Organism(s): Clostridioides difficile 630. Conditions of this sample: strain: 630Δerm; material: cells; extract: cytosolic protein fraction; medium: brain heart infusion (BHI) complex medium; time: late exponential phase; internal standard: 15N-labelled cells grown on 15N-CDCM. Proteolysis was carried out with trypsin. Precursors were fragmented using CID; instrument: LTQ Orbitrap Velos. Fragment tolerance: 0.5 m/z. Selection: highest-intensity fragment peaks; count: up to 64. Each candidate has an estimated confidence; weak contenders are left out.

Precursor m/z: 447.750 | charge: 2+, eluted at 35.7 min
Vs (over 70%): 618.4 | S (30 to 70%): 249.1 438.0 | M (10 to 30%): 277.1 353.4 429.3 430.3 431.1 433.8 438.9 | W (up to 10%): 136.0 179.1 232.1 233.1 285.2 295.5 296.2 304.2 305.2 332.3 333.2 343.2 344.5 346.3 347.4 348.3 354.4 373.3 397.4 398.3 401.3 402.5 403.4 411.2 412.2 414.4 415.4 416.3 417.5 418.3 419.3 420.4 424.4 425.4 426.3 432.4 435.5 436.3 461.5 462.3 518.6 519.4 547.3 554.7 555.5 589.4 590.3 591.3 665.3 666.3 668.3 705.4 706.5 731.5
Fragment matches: y5 = 547.3, y6 +A = 618.4, y7 +I = 731.5, b2 +YI = 277.1, b3 +A = 348.3, b5 +LE = 590.3, y4-H2O = 416.3, a2 = 249.1
Best hit: YIALEASK, probability 98%
PTMs: none
Molecular formula: C41H67N9O13
Calculated mass: 893.4858 Da
Cleavages seen: 4 of 7
Protein: Nuclease SbcCD subunit C (sbcC, Q18AP3)
Location: 1034-1041
Neutral mass: 893.485 Da
Order not fixed by the main ion series: L4-E5, A6-K8